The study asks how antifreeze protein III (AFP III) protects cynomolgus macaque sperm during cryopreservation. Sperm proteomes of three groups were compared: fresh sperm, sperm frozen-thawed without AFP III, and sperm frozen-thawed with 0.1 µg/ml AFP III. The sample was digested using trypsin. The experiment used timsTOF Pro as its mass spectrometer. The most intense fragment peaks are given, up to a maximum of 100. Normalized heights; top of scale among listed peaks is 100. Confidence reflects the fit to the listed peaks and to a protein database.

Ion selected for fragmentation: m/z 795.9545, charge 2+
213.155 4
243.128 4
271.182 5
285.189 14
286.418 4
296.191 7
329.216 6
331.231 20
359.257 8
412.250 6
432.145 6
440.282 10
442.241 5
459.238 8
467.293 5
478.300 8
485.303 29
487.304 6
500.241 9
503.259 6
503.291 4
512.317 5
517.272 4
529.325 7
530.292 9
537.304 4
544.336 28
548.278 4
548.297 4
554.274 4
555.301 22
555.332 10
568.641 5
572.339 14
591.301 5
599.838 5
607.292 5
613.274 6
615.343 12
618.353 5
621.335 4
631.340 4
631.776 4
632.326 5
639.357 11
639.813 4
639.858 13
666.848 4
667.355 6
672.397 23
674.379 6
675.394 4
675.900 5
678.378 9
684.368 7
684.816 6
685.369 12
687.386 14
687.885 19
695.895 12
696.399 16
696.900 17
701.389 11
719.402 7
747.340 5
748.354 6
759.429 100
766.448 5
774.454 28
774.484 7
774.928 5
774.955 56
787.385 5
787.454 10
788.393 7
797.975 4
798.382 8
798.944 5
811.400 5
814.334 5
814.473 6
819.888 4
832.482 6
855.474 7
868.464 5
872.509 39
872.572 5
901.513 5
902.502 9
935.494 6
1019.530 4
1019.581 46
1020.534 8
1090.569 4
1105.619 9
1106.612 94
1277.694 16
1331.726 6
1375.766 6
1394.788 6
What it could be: no reliable match
Neutral mass: 1589.894 Da